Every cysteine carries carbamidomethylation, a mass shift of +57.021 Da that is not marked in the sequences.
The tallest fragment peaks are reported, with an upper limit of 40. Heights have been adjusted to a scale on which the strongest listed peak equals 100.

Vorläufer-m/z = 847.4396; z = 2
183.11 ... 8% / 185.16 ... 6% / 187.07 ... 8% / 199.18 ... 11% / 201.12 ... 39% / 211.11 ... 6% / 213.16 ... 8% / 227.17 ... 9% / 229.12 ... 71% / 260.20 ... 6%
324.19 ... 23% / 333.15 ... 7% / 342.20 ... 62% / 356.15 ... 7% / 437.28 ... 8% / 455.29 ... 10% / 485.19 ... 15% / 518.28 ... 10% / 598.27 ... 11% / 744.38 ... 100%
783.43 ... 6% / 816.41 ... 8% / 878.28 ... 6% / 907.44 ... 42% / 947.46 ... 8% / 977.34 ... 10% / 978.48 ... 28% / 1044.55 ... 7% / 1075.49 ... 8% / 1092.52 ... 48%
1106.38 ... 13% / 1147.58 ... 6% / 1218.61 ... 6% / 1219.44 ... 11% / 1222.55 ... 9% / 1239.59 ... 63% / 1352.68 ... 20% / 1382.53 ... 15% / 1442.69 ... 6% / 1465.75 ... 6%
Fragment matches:
260.20 y2
518.28 y4
744.38 y6
907.44 y7
978.48 y8
1092.52 y9
1239.59 y10
1352.68 y11
1465.75 y12
229.12 b2
342.20 b3
455.29 b4
1075.49 y9-NH3
1222.55 y10-NH3
211.11 b2-H2O
324.19 b3-H2O
437.28 b4-H2O
201.12 a2
185.16 int(VL-CO)
199.18 int(LL-CO)
213.16 int(VL)
227.17 int(LL)
333.15 int(FNA)
356.15 int(PEE)
485.19 int(PEEE)
598.27 int(PEEEL)
Peptide call: EVLLFNAYPEEELK
Probability: 99%
Chemical formula: C79H120N16O25; Calculated mass: 1692.8611 Da; Precursor error: +2.1 ppm; Share of listed intensity explained: 84%; Protein's organism: Aquifex aeolicus; Precursor neutral mass: 1692.865 Da; Residues the ladder does not order: E1-V2, P9-E10, L13-K14

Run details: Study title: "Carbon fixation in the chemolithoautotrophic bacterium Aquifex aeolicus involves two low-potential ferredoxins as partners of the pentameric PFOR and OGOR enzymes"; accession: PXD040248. Species sampled: Aquifex aeolicus. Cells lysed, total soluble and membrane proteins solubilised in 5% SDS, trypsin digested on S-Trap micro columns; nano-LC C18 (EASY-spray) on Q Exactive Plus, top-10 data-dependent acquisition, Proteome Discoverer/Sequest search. Sample conditions: strain: VF5; material: cells; medium: SME mineral medium with thiosulfate under H2/CO2; time: late exponential phase; extract: total protein extract (5% SDS), S-Trap digestion. Proteins were digested with trypsin. Ions fragmented via HCD.